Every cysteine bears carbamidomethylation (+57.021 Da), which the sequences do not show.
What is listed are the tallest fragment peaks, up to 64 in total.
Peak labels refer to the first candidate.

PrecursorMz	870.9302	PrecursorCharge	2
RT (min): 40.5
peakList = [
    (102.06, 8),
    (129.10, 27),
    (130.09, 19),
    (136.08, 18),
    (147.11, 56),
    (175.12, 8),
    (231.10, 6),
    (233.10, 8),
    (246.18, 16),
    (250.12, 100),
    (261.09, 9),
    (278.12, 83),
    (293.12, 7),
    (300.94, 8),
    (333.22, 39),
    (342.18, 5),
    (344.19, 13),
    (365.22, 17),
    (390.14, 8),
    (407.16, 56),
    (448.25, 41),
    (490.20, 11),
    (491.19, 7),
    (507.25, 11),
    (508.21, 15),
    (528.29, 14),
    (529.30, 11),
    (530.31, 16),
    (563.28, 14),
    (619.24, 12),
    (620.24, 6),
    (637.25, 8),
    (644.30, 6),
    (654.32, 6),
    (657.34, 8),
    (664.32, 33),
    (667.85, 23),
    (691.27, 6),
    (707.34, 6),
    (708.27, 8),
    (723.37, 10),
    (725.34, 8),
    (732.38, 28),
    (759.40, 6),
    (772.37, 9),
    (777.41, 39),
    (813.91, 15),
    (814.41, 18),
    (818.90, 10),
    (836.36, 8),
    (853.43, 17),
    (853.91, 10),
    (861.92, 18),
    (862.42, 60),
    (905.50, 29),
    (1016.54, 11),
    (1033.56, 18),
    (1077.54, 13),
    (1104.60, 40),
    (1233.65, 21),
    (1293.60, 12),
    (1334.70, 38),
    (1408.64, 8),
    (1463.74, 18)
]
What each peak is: y1+ 147.11, y2+ 246.18, y3+ 333.22, y4+ 448.25, y5+ 563.28, y6+ 664.32, y7+ 777.41, y8+ 905.50, y9+ 1033.56, y10+ 1104.60, y11+ 1233.65, y12+ 1334.70, y12++ 667.85, y13+ 1463.74, y13++ 732.38, y14++ 813.91, b2+ 278.12, b3+ 407.16, b4+ 508.21, b5+ 637.25, b7+ 836.36, b9+ 1077.54, b11+ 1293.60, b12+ 1408.64, y1-H2O+ 129.10, y1-NH3+ 130.09, y7-H2O+ 759.40, y9-NH3+ 1016.54, y13-H2O++ 723.37, b2-NH3+ 261.09, b3-NH3+ 390.14, b4-H2O+ 490.20, b4-NH3+ 491.19, b5-H2O+ 619.24, b6-NH3+ 691.27, a2+ 250.12, prec-H2O++ 861.92, prec-NH3++ 862.42, internal ET 231.10, internal YE 293.12, immonium E 102.06, immonium Y 136.08, y14++ 13C 814.41
Candidate: NYETEAQKLTDDSVK, 99%
Formula: C73H117N19O30 | Share of listed intensity explained: 84% | Source protein: Ribosome-recycling factor (frr, A0AAW9K1A7) | Neutral mass: 1739.846 Da | Stretches of unproven order: none

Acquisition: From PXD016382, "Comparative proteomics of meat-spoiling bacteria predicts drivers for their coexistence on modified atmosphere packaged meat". The sample: material: bacterial cells; medium: meat simulation medium; time: exponential growth phase. The peptides come from proteins digested with trypsin. Instrument and fragmentation method: Q Exactive HF-X, HCD.